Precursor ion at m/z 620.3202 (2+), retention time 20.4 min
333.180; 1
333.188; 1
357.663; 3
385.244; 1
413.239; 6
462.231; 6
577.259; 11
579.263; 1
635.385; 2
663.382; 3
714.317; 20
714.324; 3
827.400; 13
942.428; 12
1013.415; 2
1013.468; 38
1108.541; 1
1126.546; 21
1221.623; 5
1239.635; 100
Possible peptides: {"ILADLHDETGR": "firm"}
Chemical formula: C52H86N16O19 | Theoretical neutral mass: 1238.6255 Da | From protein: Peptidase, M20/M25/M40 family (BruAb1_0118, Q57FQ0) | Residues: 245-255 | Precursor neutral mass: 1238.626 Da | Residues the ladder does not order: T9-R11
Ions assigned: 333.188: y3, 357.663: y6 2+, 385.244: a4, 413.239: b4, 462.231: y4, 577.259: y5, 635.385: a6, 663.382: b6, 714.317: y6, 827.400: y7, 942.428: y8, 1013.468: y9, 1108.541: y10-H2O, 1126.546: y10, 1239.635: prec

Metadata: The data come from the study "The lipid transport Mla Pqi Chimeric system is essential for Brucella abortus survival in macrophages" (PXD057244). The sample comes from Brucella abortus. Cells lysed with DDM buffer and sonicated; avidin blocking; MpcA-StrepTag affinity purification on MagStrep XT beads; FASP tryptic digestion; LC-MS/MS on a timsTOF Pro. The sample: material: cell lysate; extract: Strep-tag affinity pull-down of MpcA (MagStrep XT beads). Digested with trypsin. Instrument: timsTOF Pro.